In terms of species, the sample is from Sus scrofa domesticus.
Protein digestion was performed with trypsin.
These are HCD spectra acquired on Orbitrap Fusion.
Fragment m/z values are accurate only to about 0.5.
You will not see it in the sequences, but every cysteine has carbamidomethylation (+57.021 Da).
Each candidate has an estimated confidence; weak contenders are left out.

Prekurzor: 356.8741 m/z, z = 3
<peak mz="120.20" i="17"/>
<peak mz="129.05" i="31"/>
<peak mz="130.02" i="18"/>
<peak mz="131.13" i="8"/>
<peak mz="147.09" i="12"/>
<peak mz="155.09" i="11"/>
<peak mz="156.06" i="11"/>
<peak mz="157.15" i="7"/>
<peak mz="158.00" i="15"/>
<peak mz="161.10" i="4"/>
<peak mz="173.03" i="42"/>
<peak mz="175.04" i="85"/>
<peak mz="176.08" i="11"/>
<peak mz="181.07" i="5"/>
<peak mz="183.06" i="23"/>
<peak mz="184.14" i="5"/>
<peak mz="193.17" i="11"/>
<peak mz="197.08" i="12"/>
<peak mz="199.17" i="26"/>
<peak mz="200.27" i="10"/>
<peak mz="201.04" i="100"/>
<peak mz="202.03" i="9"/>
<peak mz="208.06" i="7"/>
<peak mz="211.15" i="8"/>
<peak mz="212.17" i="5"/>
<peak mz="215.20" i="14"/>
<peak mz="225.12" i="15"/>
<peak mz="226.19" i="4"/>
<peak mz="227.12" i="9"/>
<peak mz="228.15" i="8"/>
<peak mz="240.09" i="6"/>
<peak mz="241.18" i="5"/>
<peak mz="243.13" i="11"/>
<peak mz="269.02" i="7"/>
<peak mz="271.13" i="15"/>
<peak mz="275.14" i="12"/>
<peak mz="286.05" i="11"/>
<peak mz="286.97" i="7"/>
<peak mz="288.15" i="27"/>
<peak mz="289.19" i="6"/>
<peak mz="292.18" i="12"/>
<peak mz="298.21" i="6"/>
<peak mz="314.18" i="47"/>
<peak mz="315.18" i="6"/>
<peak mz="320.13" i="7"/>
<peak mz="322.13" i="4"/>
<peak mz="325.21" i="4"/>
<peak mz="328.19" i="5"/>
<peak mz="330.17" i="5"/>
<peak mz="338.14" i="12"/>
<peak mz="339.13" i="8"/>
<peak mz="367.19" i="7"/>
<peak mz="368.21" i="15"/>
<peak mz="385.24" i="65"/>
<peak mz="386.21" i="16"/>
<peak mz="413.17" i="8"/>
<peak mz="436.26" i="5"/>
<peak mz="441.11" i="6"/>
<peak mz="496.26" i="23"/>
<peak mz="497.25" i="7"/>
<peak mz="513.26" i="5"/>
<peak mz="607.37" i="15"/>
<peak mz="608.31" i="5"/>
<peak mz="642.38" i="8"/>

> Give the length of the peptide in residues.
It contains 9 residues.

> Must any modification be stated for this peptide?
No.

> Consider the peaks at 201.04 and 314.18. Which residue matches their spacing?
The step is 113.14; leucine or isoleucine (L/I) has residue mass 113.08 and matches it.

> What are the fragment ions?
- y1 +R, 175.04
- y2 +L, 288.15
- y3 +P, 385.24
- y3++, 193.17
- y4 +Q, 513.26
- y5 +E, 642.38
- b2 +AE, 201.04
- b3 +L, 314.18
- y1-NH3, 158.00
- y2-NH3, 271.13
- y3-H2O, 367.19
- y3-NH3, 368.21
- y4-NH3, 496.26
- b2-H2O, 183.06
- a2, 173.03
- a3, 286.05
- y3 isotope, 386.21
- y4-NH3 isotope, 497.25

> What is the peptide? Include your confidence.
- AELIEQPLR 0.99

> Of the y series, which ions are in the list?
y1, y2, y3, y4 and y5.

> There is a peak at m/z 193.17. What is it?
m/z 193.17 is labelled y3++, which refers to the last 3 residues (PLR), charge 2+.